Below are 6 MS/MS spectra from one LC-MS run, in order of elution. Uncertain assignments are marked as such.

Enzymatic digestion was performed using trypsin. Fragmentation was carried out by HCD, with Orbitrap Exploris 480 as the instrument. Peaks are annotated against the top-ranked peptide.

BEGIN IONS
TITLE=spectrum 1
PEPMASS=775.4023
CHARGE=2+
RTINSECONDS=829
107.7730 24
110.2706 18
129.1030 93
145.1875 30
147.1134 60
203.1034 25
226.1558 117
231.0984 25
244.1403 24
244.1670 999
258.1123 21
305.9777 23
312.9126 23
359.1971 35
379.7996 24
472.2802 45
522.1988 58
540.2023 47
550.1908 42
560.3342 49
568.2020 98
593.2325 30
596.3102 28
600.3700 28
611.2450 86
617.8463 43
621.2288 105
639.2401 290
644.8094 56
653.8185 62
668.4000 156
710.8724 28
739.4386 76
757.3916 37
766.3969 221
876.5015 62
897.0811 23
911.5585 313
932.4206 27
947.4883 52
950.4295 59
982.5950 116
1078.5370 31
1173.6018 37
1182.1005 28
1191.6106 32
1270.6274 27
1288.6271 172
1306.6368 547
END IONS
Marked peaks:
244.17  y2
1306.64  b12
911.56  y8
639.24  b6
766.40  parent-H2O++
1288.63  b12-H2O
668.40  internal-PTLKLD
226.16  y2-H2O
982.60  y9
621.23  b6-H2O
568.20  b5
129.10  y1-H2O
611.25  a6
653.82  b12++
147.11  y1
950.43  b9
644.81  b12-H2O++
560.33  y10++
472.28  y4
617.85  y11++
550.19  b5-H2O
1173.60  b11-H2O
359.20  y3
1191.61  b11
1078.54  b10
710.87  y13++
596.31  b11++
600.37  y5
932.42  b9-H2O
Rank 1: EGEDHAPTLKLDPK
Confidence in the match: 99%
Calculated monoisotopic mass: 1548.7784 Da
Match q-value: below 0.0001
Residues whose order the peaks leave open: G2-E3, P7-L9

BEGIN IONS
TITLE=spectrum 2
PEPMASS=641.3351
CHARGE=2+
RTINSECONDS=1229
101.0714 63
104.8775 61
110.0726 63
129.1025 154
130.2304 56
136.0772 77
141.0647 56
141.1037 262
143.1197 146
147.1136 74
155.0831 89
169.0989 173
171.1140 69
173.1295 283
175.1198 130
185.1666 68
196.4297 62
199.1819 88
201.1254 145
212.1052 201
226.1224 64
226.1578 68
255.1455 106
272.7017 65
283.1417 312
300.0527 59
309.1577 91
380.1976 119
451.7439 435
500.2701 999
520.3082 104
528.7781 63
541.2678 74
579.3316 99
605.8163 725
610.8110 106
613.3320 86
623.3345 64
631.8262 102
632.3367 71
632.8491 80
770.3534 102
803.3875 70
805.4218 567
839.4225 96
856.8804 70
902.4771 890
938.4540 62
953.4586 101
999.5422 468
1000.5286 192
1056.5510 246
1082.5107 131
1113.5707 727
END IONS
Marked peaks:
500.27  y9++
902.48  y8
1113.57  y11
605.82  y12++
805.42  y7
999.54  y9
451.74  y8++
283.14  b4
141.10  a2
1056.55  y10
212.11  internal-PGG
169.10  b2
175.12  y1
380.20  b5
255.15  a4
579.33  y5
309.16  internal-PGGP
155.08  internal-PG
136.08  immonium Y
632.34  parent-H2O++
226.12  b3
528.78  y10++
Rank 1: APGGPPPELAGYR
Confidence in the match: 99%
Calculated monoisotopic mass: 1280.6513 Da
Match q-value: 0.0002
Residues whose order the peaks leave open: P7-E8, L9-Y12

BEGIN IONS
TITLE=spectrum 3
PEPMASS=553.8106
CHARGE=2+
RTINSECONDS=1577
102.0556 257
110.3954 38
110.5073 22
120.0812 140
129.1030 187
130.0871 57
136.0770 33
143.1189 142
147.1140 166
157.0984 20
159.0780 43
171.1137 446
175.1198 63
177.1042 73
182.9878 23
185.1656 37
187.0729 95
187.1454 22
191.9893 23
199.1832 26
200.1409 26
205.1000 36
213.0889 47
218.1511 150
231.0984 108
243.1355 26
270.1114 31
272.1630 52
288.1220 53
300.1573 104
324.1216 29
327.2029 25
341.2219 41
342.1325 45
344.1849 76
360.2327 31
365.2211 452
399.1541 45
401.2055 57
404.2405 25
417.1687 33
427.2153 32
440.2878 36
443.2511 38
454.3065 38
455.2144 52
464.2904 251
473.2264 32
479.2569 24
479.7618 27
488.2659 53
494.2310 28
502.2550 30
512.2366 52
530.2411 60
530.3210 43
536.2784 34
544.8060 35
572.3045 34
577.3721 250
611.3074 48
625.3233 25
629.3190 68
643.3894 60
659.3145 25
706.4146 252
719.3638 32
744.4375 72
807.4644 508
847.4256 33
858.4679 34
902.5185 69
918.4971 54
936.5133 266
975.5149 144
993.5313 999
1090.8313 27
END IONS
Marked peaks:
993.53  y9
807.46  y7
365.22  y3
171.11  b2
936.51  y8
102.06  immonium E
706.41  y6
464.29  y4
577.37  y5
129.10  y1-H2O
147.11  y1
218.15  y2
975.51  y9-H2O
143.12  a2
120.08  immonium F
231.10  internal-ET
300.16  b3
187.07  internal-GE
344.18  internal-TEL
401.21  b4
130.09  y1-NH3
918.50  y8-H2O
288.12  internal-GET
488.27  y9-H2O++
272.16  a3
512.24  b5-H2O
213.09  internal-ET-H2O
159.08  internal-GE-CO
443.25  internal-TELV
544.81  parent-H2O++
473.23  internal-ETEL
360.23  internal-LVF
270.11  internal-GET-H2O
200.14  y2-H2O
243.14  internal-EL
404.24  y7++
625.32  b6-H2O
Rank 1: LGETELVFAK
Confidence in the match: 99%
Calculated monoisotopic mass: 1105.6019 Da
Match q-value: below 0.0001
Residues whose order the peaks leave open: none

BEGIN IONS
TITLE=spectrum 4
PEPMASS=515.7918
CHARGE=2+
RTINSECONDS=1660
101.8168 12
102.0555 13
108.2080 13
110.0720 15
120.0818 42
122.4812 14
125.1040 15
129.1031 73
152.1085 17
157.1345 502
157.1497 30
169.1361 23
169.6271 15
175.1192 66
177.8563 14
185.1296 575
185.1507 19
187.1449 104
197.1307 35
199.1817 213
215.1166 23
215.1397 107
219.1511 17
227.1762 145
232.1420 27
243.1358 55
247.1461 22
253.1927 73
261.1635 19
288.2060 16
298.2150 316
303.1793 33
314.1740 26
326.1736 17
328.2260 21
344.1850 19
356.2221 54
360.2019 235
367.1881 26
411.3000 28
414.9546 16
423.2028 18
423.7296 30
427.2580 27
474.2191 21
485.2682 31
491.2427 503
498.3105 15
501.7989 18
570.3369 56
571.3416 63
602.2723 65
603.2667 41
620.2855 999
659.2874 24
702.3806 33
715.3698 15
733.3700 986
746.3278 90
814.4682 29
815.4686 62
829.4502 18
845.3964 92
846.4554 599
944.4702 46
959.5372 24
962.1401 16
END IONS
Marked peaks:
620.29  y6
733.37  y7
846.46  y8
185.13  b2
491.24  y5
157.13  a2
298.22  b3
360.20  y4
199.18  internal-LL-CO
227.18  internal-LL
175.12  y1
602.27  y6-H2O
243.14  internal-LE
356.22  internal-LLE
303.18  y3
423.73  y8++
411.30  b4
232.14  y2
367.19  y7++
959.54  y9
215.12  y2-NH3
474.22  y5-NH3
102.06  immonium E
Rank 1: ALLLEMGAGR
Confidence in the match: 99%
Calculated monoisotopic mass: 1029.5641 Da
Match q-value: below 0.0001
Residues whose order the peaks leave open: none
Likely co-fragmented peptide: LTELFVVSSMHER (3+, m/z 516.60): b2 215.14, b3 344.19, y6 746.33, y7 845.40, y8 944.47

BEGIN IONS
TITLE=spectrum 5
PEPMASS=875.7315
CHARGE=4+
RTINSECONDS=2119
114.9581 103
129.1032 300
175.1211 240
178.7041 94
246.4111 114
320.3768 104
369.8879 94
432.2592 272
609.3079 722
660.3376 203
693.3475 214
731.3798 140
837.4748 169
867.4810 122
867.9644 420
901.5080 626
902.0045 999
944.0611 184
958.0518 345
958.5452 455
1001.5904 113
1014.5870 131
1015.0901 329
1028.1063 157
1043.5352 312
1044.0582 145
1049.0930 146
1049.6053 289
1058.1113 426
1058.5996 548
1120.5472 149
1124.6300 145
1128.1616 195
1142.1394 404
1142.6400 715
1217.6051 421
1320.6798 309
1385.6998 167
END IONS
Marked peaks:
902.00  b18++ isotope
609.31  y13++
1142.64  b23++ isotope
901.51  b18++
958.55  b19++ isotope
1058.11  b21++
1217.61  y13
1142.14  b23++
958.05  b19++
129.10  y1-H2O
1049.61  b21-NH3++
693.35  y15++
660.34  y6
1385.70  y15
1120.55  y12
1049.09  b21-H2O++
1124.63  b12
731.38  y7
1014.59  b20++
Rank 1: GGDVRAPSVLTARPPVVEILSPAPGGGFAAPDMAVK
Confidence in the match: 60%
Lower-ranked matches: other (40%)

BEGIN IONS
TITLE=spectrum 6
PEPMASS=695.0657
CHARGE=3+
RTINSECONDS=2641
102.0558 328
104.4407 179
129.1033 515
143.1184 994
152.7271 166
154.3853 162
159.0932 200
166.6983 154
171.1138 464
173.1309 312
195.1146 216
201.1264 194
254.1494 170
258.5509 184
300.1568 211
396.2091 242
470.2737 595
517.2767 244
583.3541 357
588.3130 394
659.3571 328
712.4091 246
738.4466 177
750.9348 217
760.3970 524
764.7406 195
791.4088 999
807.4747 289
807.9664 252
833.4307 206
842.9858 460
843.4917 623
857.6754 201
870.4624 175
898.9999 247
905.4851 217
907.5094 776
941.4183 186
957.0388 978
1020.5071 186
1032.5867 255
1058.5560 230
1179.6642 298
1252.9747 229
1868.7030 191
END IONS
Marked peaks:
791.41  y7
143.12  a2
957.04  y17++
907.51  y16++
843.49  y15++ isotope
171.11  b2
842.99  y15++
583.35  b6
102.06  immonium E
1179.66  y10
807.47  y14++
1032.59  y9
899.00  y16-NH3++
396.21  y7++
750.93  b15-NH3++
300.16  internal-VEA
Rank 1: GIVEALIAHFKLPAGVYER
Confidence in the match: 90%
Calculated monoisotopic mass: 2082.1626 Da
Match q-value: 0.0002
Residues whose order the peaks leave open: G1-I2, I7-H9, K11-L12, P13-R19